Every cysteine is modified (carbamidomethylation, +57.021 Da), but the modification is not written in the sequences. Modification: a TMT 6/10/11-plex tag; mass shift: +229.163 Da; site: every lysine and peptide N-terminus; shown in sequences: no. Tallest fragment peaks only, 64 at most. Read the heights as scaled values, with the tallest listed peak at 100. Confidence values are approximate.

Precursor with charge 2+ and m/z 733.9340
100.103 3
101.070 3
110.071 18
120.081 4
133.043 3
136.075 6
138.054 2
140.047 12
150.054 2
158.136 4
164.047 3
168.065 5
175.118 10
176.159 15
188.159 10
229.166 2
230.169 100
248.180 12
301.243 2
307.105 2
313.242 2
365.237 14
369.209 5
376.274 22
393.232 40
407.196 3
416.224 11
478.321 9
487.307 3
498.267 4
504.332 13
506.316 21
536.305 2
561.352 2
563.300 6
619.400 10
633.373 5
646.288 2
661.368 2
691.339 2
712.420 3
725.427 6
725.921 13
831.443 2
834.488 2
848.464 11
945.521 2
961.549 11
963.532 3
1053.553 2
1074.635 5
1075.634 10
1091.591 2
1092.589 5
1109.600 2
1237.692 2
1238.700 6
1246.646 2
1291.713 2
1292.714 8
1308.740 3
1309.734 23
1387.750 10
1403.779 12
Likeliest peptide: YILNTEQK
Confidence: 99%
Elemental formula: C61[13C]8H113N13[15N]2O19
Precursor error: -0.8 ppm
Bonds covered: 6 of 7
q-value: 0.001
Protein: Exocyst complex component Sec10-like alpha-helical bundle domain-containing protein (NEMVEDRAFT_v1g225654, A8DVC6)
Observed mass: 1465.853 Da
Fragment matches: whole tag = 230.169 | b1 = 393.232 | y1 = 376.274 | b2 = 506.316 | a1 = 365.237 | y2 = 504.332 | y5-NH3^2 = 416.224 | y6 = 961.549 | y5 = 848.464 | b3 = 619.400 | a2 = 478.321 | immonium Y = 136.075 | y3 = 633.373 | y7 = 1074.635 | b6 = 963.532 | immonium Q = 101.070 | y2-NH3 = 487.307 | b5 = 834.488 | b6-H2O = 945.521 | b7 = 1091.591 | y5-NH3 = 831.443

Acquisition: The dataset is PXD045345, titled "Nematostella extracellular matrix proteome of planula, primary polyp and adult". Sample: Nematostella vectensis. Recorded for this sample: material: decellularized mesoglea (extracellular matrix). The protein sample was treated with trypsin for digestion. What were the spectra measured on? Q Exactive.